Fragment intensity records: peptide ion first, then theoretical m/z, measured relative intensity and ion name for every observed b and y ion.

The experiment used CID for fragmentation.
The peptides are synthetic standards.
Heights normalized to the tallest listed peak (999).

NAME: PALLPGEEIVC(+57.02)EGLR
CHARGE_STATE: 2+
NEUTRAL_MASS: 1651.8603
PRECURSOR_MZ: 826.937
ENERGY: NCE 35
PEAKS
282.181   130 [b3];
345.224   10 [y3];
395.265   120 [b4];
474.267   10 [y4];
488.250   10 [y8²⁺];
492.318   10 [b5];
629.808   160 [y11²⁺];
634.298   50 [y5];
678.382   40 [b7];
686.350   80 [y12²⁺];
733.366   60 [y6];
742.893   20 [y13²⁺];
807.425   20 [b8];
846.450   40 [y7];
920.509   30 [b9];
975.493   50 [y8];
1019.577   40 [b10];
1104.535   20 [y9];
1161.557   40 [y10];
1258.610   999 [y11];
1308.650   10 [b12];
1371.694   50 [y12]
END

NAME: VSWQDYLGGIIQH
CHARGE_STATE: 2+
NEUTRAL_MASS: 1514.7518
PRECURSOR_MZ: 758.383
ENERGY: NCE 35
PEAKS
284.135   32 [y2];
397.219   365 [y3];
501.246   63 [b4];
510.303   95 [y4];
567.325   349 [y5];
572.293   32 [y10²⁺];
616.273   143 [b5];
624.346   999 [y6];
665.333   824 [y11²⁺];
708.849   79 [y12²⁺];
737.430   412 [y7];
779.336   95 [b6];
892.420   270 [b7];
900.494   301 [y8];
949.441   159 [b8];
1006.463   63 [b9];
1015.521   507 [y9];
1119.547   317 [b10];
1143.579   159 [y10];
1232.631   79 [b11];
1329.659   16 [y11];
1360.690   159 [b12]
END

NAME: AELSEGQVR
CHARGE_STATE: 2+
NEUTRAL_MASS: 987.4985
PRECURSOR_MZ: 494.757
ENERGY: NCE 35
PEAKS
175.119   97 [y1];
201.087   569 [b2];
274.187   140 [y2];
314.171   365 [b3];
394.717   719 [y7²⁺];
401.203   247 [b4];
402.246   107 [y3];
459.267   774 [y4];
530.246   247 [b5];
587.267   21 [b6];
588.310   376 [y5];
675.342   999 [y6];
715.326   86 [b7];
788.426   881 [y7];
814.394   140 [b8]
END

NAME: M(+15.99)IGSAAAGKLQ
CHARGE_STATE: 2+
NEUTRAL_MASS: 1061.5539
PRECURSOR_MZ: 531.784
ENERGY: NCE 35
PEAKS
260.160   150 [y2];
261.127   290 [b2];
318.148   170 [b3];
388.255   130 [y3];
401.725   20 [y9²⁺];
402.208   20 [b9²⁺];
405.180   160 [b4];
445.277   879 [y4];
458.267   320 [y10²⁺];
476.217   260 [b5];
516.314   579 [y5];
547.254   220 [b6];
587.351   789 [y6];
618.292   450 [b7];
658.388   380 [y7];
675.313   70 [b8];
745.420   250 [y8];
802.442   999 [y9];
803.408   609 [b9];
915.526   50 [y10];
916.492   539 [b10]
END

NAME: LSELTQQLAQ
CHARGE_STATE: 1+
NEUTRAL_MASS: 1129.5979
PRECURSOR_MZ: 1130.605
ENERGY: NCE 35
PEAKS
443.250   20 [b4];
459.256   70 [y4];
544.298   30 [b5];
587.315   60 [y5];
672.356   90 [b6];
688.362   70 [y6];
800.415   310 [b7];
801.446   70 [y7];
913.499   669 [b8];
930.489   40 [y8];
984.536   999 [b9]
END

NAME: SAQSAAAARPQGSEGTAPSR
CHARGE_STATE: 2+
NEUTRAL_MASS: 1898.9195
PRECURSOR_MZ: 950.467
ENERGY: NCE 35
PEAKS
359.204   60 [y3];
430.241   70 [y4];
516.241   30 [b6];
531.289   30 [y5];
543.762   30 [y11²⁺];
587.278   20 [b7];
588.310   629 [y6];
621.813   50 [y12²⁺];
656.816   10 [b14²⁺];
657.331   50 [y13²⁺];
658.315   50 [b8];
692.850   110 [y14²⁺];
717.353   60 [y7];
728.369   60 [y15²⁺];
735.850   20 [b16²⁺];
763.887   110 [y16²⁺];
804.385   30 [y8];
807.403   120 [y17²⁺];
814.417   480 [b9];
861.406   120 [y9];
863.411   40 [b19²⁺];
871.432   50 [y18²⁺];
906.951   20 [y19²⁺];
911.469   50 [b10];
989.465   10 [y10];
1039.528   90 [b11];
1086.517   999 [y11];
1096.549   40 [b12];
1183.581   70 [b13];
1242.619   10 [y12];
1312.624   729 [b14];
1313.656   400 [y13];
1369.646   60 [b15];
1384.693   10 [y14];
1470.693   90 [b16];
1526.767   10 [y16];
1541.730   390 [b17];
1725.815   50 [b19]
END

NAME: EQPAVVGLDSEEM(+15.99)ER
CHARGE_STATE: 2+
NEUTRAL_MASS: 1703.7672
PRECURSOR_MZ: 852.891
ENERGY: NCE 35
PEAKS
258.108   20 [b2];
426.198   10 [b4];
451.197   20 [y3];
525.267   110 [b5];
580.240   50 [y4];
624.335   180 [b6];
640.295   20 [y11²⁺];
681.357   30 [b7];
709.282   30 [y5];
724.340   999 [y13²⁺];
788.370   10 [y14²⁺];
794.441   100 [b8];
796.314   130 [y6];
909.468   40 [b9];
911.341   300 [y7];
996.500   10 [b10];
1024.425   100 [y8];
1081.447   979 [y9];
1125.542   20 [b11];
1180.515   699 [y10];
1254.585   10 [b12];
1279.583   110 [y11];
1350.621   10 [y12];
1401.620   10 [b13];
1447.673   200 [y13];
1530.663   20 [b14]
END

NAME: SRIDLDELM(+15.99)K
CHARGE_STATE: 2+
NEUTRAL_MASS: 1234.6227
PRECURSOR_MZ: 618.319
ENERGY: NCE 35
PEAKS
244.140   40 [b2];
294.148   130 [y2];
357.224   20 [b3];
407.232   150 [y3];
415.206   20 [b7²⁺];
472.251   689 [b4];
536.275   460 [y4];
545.266   30 [b9²⁺];
585.336   200 [b5];
651.302   40 [y5];
700.362   999 [b6];
764.386   250 [y6];
829.405   490 [b7];
879.413   30 [y7];
942.489   460 [b8];
992.497   60 [y8];
1089.525   230 [b9]
END

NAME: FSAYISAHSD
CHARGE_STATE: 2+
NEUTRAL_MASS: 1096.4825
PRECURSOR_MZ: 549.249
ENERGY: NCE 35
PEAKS
221.077   40 [y2];
235.108   210 [b2];
306.145   130 [b3];
358.136   90 [y3];
396.680   10 [y7²⁺];
429.173   170 [y4];
432.198   30 [y8²⁺];
439.214   40 [b8²⁺];
469.208   390 [b4];
475.714   40 [y9²⁺];
482.730   220 [b9²⁺];
516.205   999 [y5];
582.292   350 [b5];
629.289   799 [y6];
669.324   80 [b6];
740.361   60 [b7];
792.352   539 [y7];
863.389   749 [y8];
877.420   110 [b8];
950.421   120 [y9];
964.452   10 [b9]
END

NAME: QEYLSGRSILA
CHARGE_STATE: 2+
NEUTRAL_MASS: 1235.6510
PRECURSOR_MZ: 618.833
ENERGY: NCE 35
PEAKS
203.139   140 [y2];
258.108   40 [b2];
316.223   40 [y3];
403.255   90 [y4];
408.751   20 [y8²⁺];
421.172   80 [b3];
461.225   40 [b8²⁺];
490.282   90 [y9²⁺];
517.767   330 [b9²⁺];
534.256   110 [b4];
554.803   220 [y10²⁺];
559.356   80 [y5];
574.309   999 [b10²⁺];
678.309   10 [b6];
703.410   310 [y7];
816.494   110 [y8];
834.410   50 [b7];
921.442   40 [b8];
979.557   150 [y9];
1034.526   270 [b9]
END